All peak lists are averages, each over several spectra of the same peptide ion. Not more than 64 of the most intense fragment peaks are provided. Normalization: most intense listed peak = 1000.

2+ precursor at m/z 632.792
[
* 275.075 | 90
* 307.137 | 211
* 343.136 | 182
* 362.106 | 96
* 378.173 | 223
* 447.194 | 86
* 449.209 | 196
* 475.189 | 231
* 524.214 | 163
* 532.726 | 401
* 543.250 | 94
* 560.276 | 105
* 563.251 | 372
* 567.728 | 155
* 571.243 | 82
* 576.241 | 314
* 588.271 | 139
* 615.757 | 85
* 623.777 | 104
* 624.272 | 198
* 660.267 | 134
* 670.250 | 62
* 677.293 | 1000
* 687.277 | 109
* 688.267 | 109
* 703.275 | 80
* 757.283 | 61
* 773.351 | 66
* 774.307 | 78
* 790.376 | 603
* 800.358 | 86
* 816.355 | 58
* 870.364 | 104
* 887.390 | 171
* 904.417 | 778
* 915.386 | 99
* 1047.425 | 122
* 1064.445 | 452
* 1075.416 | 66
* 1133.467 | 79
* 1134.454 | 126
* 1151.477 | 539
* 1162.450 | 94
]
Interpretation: ISC[+57.0215]NLNNAAC[+57.0215]K
P(correct): 0.99
Modified residues: carbamidomethylation on C3 and carbamidomethylation on C10 | Chemical formula: C49H85N17O18S2 | Theoretical neutral mass: 1263.5700 Da | Explained intensity: 88% | Backbone bonds with an ion: 9 of 10 | Residues whose order the peaks leave open: C10-K11
Explained peaks: 307.137 -> y2, 378.173 -> y3, 449.209 -> y4, 563.251 -> y5, 677.293 -> y6, 790.376 -> y7, 904.417 -> y8, 1064.445 -> y9, 532.726 -> y9(2+), 1151.477 -> y10, 576.241 -> y10(2+), 475.189 -> b4, 588.271 -> b5, 816.355 -> b7, 887.390 -> b8, 660.267 -> y6-NH3, 773.351 -> y7-NH3, 1047.425 -> y9-NH3, 524.214 -> y9-NH3(2+), 1133.467 -> y10-H2O, 1134.454 -> y10-NH3, 567.728 -> y10-NH3(2+), 343.136 -> b3-H2O, 571.243 -> b5-NH3, 870.364 -> b8-NH3, 447.194 -> a4, 560.276 -> a5, 623.777 -> p-H2O(2+), 624.272 -> p-NH3(2+), 275.075 -> int(C[+57.0215]N), 362.106 -> int(SC[+57.0215]N)

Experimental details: The sample is from Zea mays. Fragmentation = CID.